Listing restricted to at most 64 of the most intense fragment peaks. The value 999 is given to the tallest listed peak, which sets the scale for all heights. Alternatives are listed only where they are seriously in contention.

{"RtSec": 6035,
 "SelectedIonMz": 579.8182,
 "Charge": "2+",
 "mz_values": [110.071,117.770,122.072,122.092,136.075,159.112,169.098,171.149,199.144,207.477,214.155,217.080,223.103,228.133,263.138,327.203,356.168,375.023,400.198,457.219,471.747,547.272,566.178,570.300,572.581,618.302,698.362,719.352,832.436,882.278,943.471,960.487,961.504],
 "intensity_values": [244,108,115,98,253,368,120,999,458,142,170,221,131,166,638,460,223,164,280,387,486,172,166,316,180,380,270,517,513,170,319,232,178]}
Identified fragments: a2 at 171.149; y2 at 263.138; y6 at 719.352; y7 at 832.436; y8-H2O++ at 471.747; b3 at 327.203; b2 at 199.144; int. TAFH at 457.219; y5 at 618.302; y8-NH3 at 943.471; y3 at 400.198; imm H at 110.071; y8 at 960.487; y4 at 547.272; int. VQ at 228.133
Sequence: VVQLTAFHPF
Probability correct: 99%
Mods: none | Chemical formula: C57H83N13O13 | Calculated monoisotopic mass: 1157.6233 Da | Explained intensity: 65% | Residues the ladder does not order: P9-F10

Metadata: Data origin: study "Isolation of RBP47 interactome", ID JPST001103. The biological material was derived from Arabidopsis thaliana. The sample: material: leaf; extract: anti-GFP immunoprecipitate, on-bead tryptic digest. The protease used was trypsin. Instrument used: LTQ Orbitrap.